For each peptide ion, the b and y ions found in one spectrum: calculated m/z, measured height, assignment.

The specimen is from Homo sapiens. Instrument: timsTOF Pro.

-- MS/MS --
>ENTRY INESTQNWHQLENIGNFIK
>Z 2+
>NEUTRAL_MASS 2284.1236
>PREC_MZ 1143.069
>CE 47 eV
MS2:
578.33 | 85 = y5;
691.41 | 100 = y6;
787.36 | 70 = b7;
805.46 | 92 = y7;
934.50 | 50 = y8;
973.44 | 88 = b8;
1047.58 | 85 = y9;
1110.50 | 70 = b9;
1175.64 | 66 = y10;
1480.68 | 11 = b12

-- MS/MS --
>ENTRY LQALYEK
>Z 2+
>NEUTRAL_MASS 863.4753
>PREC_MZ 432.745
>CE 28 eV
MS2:
276.16 | 67 = y2;
426.27 | 59 = b4;
439.22 | 95 = y3;
552.30 | 39 = y4;
623.34 | 100 = y5;
718.38 | 45 = b6;
751.40 | 60 = y6

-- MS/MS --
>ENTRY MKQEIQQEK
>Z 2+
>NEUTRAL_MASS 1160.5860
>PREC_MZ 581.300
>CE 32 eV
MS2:
388.20 | 100 = b3;
517.24 | 45 = b4;
532.27 | 66 = y4;
645.36 | 49 = y5;
774.40 | 47 = y6;
886.45 | 74 = b7;
902.46 | 44 = y7;
1030.55 | 25 = y8

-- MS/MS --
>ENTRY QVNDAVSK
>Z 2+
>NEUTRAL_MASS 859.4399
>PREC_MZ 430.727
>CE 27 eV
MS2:
234.14 | 100 = y2;
333.21 | 96 = y3;
404.25 | 50 = y4;
528.24 | 59 = b5;
633.32 | 58 = y6;
714.34 | 98 = b7;
732.39 | 59 = y7

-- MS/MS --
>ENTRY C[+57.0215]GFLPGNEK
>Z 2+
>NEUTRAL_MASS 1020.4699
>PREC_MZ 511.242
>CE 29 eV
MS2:
276.16 | 12 = y2;
365.13 | 49 = b3;
390.20 | 33 = y3;
447.22 | 37 = y4;
544.27 | 100 = y5;
657.36 | 51 = y6;
804.43 | 32 = y7;
861.45 | 25 = y8

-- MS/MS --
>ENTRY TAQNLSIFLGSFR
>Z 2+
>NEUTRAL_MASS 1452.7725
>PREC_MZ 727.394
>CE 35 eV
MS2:
301.15 | 82 = b3;
409.22 | 54 = y3;
415.19 | 77 = b4;
466.24 | 72 = y4;
528.28 | 47 = b5;
579.32 | 60 = y5;
615.31 | 46 = b6;
726.39 | 61 = y6;
728.39 | 30 = b7;
839.48 | 100 = y7;
875.46 | 33 = b8;
926.51 | 16 = y8;
1039.59 | 24 = y9;
1153.64 | 61 = y10

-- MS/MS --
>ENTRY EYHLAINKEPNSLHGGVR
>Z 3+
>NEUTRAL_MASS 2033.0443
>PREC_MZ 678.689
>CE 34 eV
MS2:
430.17 | 23 = b3;
468.75 | 59 = y9 2+;
485.26 | 46 = b8 2+;
525.29 | 26 = y5;
533.28 | 67 = y10 2+;
543.26 | 33 = b4;
614.29 | 34 = b5;
638.37 | 69 = y6;
654.34 | 48 = y12 2+;
710.89 | 37 = y13 2+;
725.41 | 21 = y7;
727.38 | 46 = b6;
746.40 | 10 = y14 2+;
802.95 | 41 = y15 2+;
839.45 | 46 = y8;
880.94 | 54 = b16 2+;
936.50 | 100 = y9;
1065.54 | 43 = y10;
1193.64 | 37 = y11

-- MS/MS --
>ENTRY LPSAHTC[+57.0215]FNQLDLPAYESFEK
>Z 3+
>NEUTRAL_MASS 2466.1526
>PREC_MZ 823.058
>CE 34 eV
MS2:
423.22 | 28 = y3;
485.73 | 35 = y8 2+;
510.26 | 33 = y4;
514.73 | 32 = b9 2+;
542.27 | 51 = y9 2+;
578.76 | 61 = b10 2+;
607.32 | 22 = b6;
635.31 | 45 = b11 2+;
639.30 | 20 = y5;
656.33 | 35 = y11 2+;
692.82 | 56 = b12 2+;
749.36 | 36 = b13 2+;
767.35 | 37 = b7;
797.89 | 20 = b14 2+;
802.36 | 13 = y6;
873.40 | 20 = y7;
914.42 | 15 = b8;
970.45 | 100 = y8;
1028.46 | 19 = b9;
1083.54 | 32 = y9;
1129.02 | 28 = y19 2+;
1156.52 | 19 = b10;
1198.56 | 30 = y10;
1269.60 | 17 = b11;
1311.65 | 42 = y11;
1384.63 | 21 = b12;
1439.71 | 24 = y12;
1497.72 | 17 = b13